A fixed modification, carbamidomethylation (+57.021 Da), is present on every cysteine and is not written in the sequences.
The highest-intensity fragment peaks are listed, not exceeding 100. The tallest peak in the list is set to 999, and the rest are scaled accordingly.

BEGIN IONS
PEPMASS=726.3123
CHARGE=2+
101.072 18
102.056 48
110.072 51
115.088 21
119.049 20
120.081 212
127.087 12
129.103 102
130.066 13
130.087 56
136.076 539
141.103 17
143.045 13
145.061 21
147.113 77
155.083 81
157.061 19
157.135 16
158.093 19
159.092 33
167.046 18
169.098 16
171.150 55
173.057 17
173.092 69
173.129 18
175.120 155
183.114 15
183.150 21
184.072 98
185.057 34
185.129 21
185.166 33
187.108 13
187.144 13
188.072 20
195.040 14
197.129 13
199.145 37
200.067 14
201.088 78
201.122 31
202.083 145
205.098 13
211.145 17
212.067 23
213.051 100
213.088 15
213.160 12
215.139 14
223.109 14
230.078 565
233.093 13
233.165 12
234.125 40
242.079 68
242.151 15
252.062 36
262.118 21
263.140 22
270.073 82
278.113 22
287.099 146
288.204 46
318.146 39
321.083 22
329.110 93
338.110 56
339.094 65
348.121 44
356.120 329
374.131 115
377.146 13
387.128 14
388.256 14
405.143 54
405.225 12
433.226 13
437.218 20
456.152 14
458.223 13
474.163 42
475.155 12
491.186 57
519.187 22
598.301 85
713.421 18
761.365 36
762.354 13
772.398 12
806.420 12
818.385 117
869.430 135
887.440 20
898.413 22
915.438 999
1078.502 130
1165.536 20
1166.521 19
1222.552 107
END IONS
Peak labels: {"175.120": "y1+", "598.301": "y4+", "761.365": "y5+", "818.385": "y6+", "915.438": "y7+", "458.223": "y7++", "1078.502": "y8+", "1165.536": "y9+", "1222.552": "y10+", "230.078": "b2+", "287.099": "b3+", "374.131": "b4+", "158.093": "y1-NH3+", "898.413": "y7-NH3+", "212.067": "b2-H2O+", "213.051": "b2-NH3+", "270.073": "b3-NH3+", "356.120": "b4-H2O+", "519.187": "b5-H2O+", "202.083": "a2+", "127.087": "int(PG-CO)", "145.061": "int(GS)", "155.083": "int(PG)", "173.057": "int(DG)", "318.146": "int(YPG)", "120.081": "Imm-F", "136.076": "Imm-Y"}
Peptide candidates:
1. NDGSYPGYFT[+27.9949]FR [strong]
Calculated mass: 1450.6153 Da
Error: -3.6 ppm
Bonds covered: 8 of 11
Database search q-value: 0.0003
Taxon: Sordaria macrospora

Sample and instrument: Source species: Sordaria macrospora. Conditions of this sample: material: mycelium, biotin affinity-enriched proteins; medium: Biomalt maize medium. Protease for the digest: trypsin. These spectra were measured on Q Exactive HF. Multiply charged fragments may be listed at their singly charged m/z, since the data were charge-deconvoluted.